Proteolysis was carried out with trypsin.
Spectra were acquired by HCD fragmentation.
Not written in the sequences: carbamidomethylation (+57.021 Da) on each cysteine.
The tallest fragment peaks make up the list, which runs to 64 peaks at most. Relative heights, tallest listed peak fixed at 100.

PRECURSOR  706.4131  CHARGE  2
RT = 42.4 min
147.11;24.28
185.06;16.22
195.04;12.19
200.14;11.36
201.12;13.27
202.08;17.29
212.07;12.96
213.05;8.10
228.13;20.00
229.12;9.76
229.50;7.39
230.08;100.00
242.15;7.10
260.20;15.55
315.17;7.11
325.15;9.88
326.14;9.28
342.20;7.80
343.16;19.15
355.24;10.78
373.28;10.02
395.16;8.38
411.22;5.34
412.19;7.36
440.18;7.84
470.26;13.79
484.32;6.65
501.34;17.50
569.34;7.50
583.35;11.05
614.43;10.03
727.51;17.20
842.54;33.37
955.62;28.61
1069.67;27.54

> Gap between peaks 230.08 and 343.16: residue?
The match is leucine or isoleucine (L/I): gap 113.08, residue mass 113.08.

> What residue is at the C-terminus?
Residue: lysine (K).

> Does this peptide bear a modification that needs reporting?
No.

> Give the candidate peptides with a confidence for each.
DNLNLDLIQIIK (0.99)

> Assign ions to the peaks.
y1 (147.11); int. NL-CO (200.14); int. LD-CO (201.12); a2 (202.08); b2-H2O (212.07); b2-NH3 (213.05); int. NL (228.13); int. LD (229.12); b2 (230.08); int. IQ (242.15); y2 (260.20); a3 (315.17); b3-H2O (325.15); b3-NH3 (326.14); int. LDL (342.20); b3 (343.16); int. LIQ (355.24); y3 (373.28); b4-NH3 (440.18); int. DLIQ (470.26); y4-NH3 (484.32); y4 (501.34); y5 (614.43); y6 (727.51); y7 (842.54); y8 (955.62); y9 (1069.67)

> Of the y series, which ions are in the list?
y1, y2, y3, y4, y5, y6, y7, y8 and y9.

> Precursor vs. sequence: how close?
Since the calculated m/z is 706.4114, the error works out to +2.4 ppm.